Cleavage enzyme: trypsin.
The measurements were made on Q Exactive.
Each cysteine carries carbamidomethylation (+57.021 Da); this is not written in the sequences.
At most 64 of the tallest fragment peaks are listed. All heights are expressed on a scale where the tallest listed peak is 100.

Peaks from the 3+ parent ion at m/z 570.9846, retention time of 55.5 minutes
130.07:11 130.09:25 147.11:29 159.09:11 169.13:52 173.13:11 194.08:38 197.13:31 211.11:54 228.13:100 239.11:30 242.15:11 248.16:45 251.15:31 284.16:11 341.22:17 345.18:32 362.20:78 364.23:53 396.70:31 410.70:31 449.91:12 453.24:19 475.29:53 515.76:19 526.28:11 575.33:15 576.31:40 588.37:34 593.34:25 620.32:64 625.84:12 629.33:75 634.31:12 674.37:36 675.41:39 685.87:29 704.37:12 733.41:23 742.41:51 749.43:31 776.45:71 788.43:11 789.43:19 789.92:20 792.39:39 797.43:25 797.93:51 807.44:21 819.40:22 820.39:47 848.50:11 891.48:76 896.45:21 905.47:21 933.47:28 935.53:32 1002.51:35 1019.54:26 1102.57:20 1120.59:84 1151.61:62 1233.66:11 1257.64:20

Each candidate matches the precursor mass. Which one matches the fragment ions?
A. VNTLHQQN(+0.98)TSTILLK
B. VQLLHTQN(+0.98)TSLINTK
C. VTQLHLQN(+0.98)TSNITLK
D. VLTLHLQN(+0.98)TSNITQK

Result: B, VQLLHTQN(+0.98)TSLINTK.

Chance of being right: 99%
Interpreted peaks:
  130.09 y1-NH3
  147.11 y1
  211.11 b2-NH3
  228.13 b2
  239.11 internal HT
  242.15 internal QL
  248.16 y2
  251.15 internal LH
  341.22 b3
  345.18 y3-NH3
  362.20 y3
  364.23 internal LLH
  475.29 y4
  588.37 y5
  620.32 y11-H2O++
  629.33 y11++
  675.41 y6
  685.87 y12++
  733.41 y13-H2O++
  742.41 y13++
  776.45 y7
  797.43 y14-H2O++
  797.93 y14-NH3++
  891.48 y8
  1002.51 y9-NH3
  1019.54 y9
  1102.57 y10-H2O
  1120.59 y10
  1257.64 y11